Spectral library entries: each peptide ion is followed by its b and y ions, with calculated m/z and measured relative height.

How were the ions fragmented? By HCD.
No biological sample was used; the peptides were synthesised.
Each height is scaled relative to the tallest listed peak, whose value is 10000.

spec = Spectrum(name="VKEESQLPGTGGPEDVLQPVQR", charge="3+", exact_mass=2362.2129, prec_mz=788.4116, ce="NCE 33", data=[(175.119, 1028, "y1"), (228.171, 321, "b2"), (250.153, 614, "y4++"), (303.178, 781, "y2"), (357.213, 250, "b3"), (370.724, 46, "y6++"), (402.246, 389, "y3"), (456.245, 44, "b8++"), (484.756, 23, "b9++"), (486.256, 334, "b4"), (499.299, 10000, "y4"), (573.288, 196, "b5"), (590.820, 697, "y10++"), (619.330, 84, "y11++"), (627.357, 3628, "y5"), (647.841, 31, "y12++"), (701.346, 628, "b6"), (705.349, 41, "b14++"), (726.876, 43, "y14++"), (740.441, 4580, "y6"), (762.862, 239, "b15++"), (775.402, 2358, "y15++"), (812.397, 159, "b16++"), (814.430, 2484, "b7"), (831.944, 160, "y16++"), (839.510, 1248, "y7"), (911.483, 140, "b8"), (954.537, 1417, "y8"), (968.505, 181, "b9"), (1069.552, 301, "b10"), (1083.579, 433, "y9"), (1126.574, 201, "b11"), (1180.632, 782, "y10"), (1183.595, 434, "b12"), (1237.654, 299, "y11"), (1294.675, 437, "y12"), (1395.723, 75, "y13"), (1409.691, 39, "b14"), (1452.744, 185, "y14"), (1524.718, 134, "b15"), (1549.797, 90, "y15"), (1623.786, 45, "b16")])

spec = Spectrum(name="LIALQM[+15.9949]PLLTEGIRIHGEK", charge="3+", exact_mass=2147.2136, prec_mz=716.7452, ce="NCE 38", data=[(147.113, 6108, "y1"), (227.175, 10000, "b2"), (298.213, 5391, "b3"), (333.177, 2451, "y3"), (470.236, 2108, "y4"), (570.312, 510, "y10++"), (583.320, 770, "y5"), (626.854, 1763, "y11++"), (683.396, 769, "y12++"), (731.922, 5054, "y13++"), (739.421, 736, "y6"), (909.526, 3179, "y8"), (1038.569, 2422, "y9"), (1139.617, 7144, "y10"), (1252.701, 3555, "y11"), (1365.785, 703, "y12"), (1462.838, 4871, "y13")])

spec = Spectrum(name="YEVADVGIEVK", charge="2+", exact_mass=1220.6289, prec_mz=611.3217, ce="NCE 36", data=[(147.113, 1066, "y1"), (246.181, 1819, "y2"), (293.113, 10000, "b2"), (375.224, 1722, "y3"), (392.182, 871, "b3"), (463.219, 71, "b4"), (488.308, 670, "y4"), (545.329, 2903, "y5"), (578.246, 85, "b5"), (644.398, 2832, "y6"), (759.425, 2092, "y7"), (830.462, 3667, "y8"), (929.530, 3108, "y9"), (1058.573, 652, "y10")])

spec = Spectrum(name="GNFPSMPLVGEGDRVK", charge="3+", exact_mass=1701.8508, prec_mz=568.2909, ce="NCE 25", data=[(147.113, 60, "y1"), (172.072, 1920, "b2"), (201.645, 19, "y3++"), (319.140, 866, "b3"), (380.701, 142, "y7++"), (402.282, 111, "y3"), (430.235, 28, "y8++"), (535.304, 1058, "y10++"), (574.331, 131, "y5"), (600.824, 371, "y11++"), (644.340, 1901, "y12++"), (692.866, 10000, "y13++"), (703.373, 95, "y6"), (760.395, 488, "y7"), (766.401, 1364, "y14++"), (859.463, 185, "y8"), (972.547, 25, "y9"), (1069.600, 441, "y10"), (1200.641, 21, "y11")])

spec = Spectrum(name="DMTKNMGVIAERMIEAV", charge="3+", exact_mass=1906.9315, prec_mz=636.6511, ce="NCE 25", data=[(118.086, 3723, "y1"), (189.123, 3892, "y2"), (247.075, 226, "b2"), (318.166, 1063, "y3"), (439.199, 642, "b8++"), (495.741, 585, "b9++"), (516.281, 497, "y9++"), (531.260, 400, "b10++"), (673.831, 551, "b12++"), (739.352, 1881, "b13++"), (778.322, 648, "b7"), (795.894, 4958, "b14++"), (831.439, 320, "y15++"), (847.434, 983, "y7"), (860.415, 10000, "b15++"), (877.391, 2644, "b8"), (895.934, 7769, "b16++"), (918.471, 1832, "y8"), (1031.555, 712, "y9")])

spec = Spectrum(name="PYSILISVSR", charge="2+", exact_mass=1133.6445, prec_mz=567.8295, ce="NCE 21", data=[(175.119, 323, "y1"), (261.123, 5293, "b2"), (262.151, 519, "y2"), (348.155, 2279, "b3"), (361.219, 762, "y3"), (448.251, 3796, "y4"), (461.239, 2025, "b4"), (519.303, 87, "y9++"), (561.336, 5669, "y5"), (574.324, 3125, "b5"), (674.420, 5459, "y6"), (687.408, 2102, "b6"), (774.440, 333, "b7"), (787.504, 1725, "y7"), (874.536, 10000, "y8"), (960.540, 77, "b9"), (1037.599, 1331, "y9")])

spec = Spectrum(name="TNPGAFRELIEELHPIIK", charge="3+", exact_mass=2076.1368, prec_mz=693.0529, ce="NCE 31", data=[(147.113, 933, "y1"), (187.144, 43, "y3++"), (216.098, 4707, "b2"), (260.197, 967, "y2"), (304.200, 233, "y5++"), (313.151, 48, "b3"), (360.742, 184, "y6++"), (370.172, 34, "b4"), (373.281, 153, "y3"), (425.263, 155, "y7++"), (441.209, 40, "b5"), (470.334, 4158, "y4"), (489.785, 229, "y8++"), (493.756, 90, "b9++"), (546.327, 153, "y9++"), (550.298, 45, "b10++"), (607.393, 970, "y5"), (614.820, 128, "b11++"), (679.341, 42, "b12++"), (720.477, 610, "y6"), (804.412, 148, "b14++"), (818.975, 560, "y13++"), (849.519, 646, "y7"), (854.493, 519, "y14++"), (883.004, 1802, "y15++"), (909.481, 72, "b16++"), (931.530, 10000, "y16++"), (978.562, 888, "y8"), (986.505, 140, "b9"), (988.552, 156, "y17++"), (1091.646, 232, "y9"), (1099.589, 88, "b10"), (1228.632, 80, "b11"), (1333.773, 42, "y11"), (1357.675, 34, "b12"), (1470.759, 78, "b13")])

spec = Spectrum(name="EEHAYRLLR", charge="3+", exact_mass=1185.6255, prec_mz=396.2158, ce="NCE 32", data=[(175.119, 1824, "y1"), (201.147, 49, "y3++"), (259.092, 58, "b2"), (279.198, 333, "y4++"), (288.203, 689, "y2"), (360.729, 2487, "y5++"), (393.680, 26, "b6++"), (396.248, 10000, "y6++"), (401.287, 1062, "y3"), (464.777, 4397, "y7++"), (506.764, 75, "b8++"), (529.299, 823, "y8++"), (557.388, 29, "y4"), (720.452, 70, "y5"), (791.489, 83, "y6")])

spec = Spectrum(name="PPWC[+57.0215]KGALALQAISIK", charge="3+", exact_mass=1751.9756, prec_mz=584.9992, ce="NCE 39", data=[(147.113, 10000, "y1"), (195.113, 1100, "b2"), (260.197, 4368, "y2"), (347.229, 9766, "y3"), (363.673, 650, "b6++"), (381.192, 1775, "b3"), (399.192, 1486, "b7++"), (455.734, 1001, "b8++"), (460.313, 3701, "y4"), (491.252, 1302, "b9++"), (531.350, 6245, "y5"), (541.223, 2396, "b4"), (547.794, 764, "b10++"), (611.824, 841, "b11++"), (647.342, 534, "b12++"), (659.409, 4766, "y6"), (669.318, 3882, "b5"), (686.903, 259, "y13++"), (726.339, 1100, "b6"), (772.493, 4170, "y7"), (797.376, 2808, "b7"), (843.530, 3308, "y8"), (910.460, 1560, "b8"), (956.614, 656, "y9"), (981.497, 2074, "b9"), (1084.672, 1108, "y11"), (1094.582, 688, "b10"), (1212.767, 488, "y12"), (1372.798, 231, "y13")])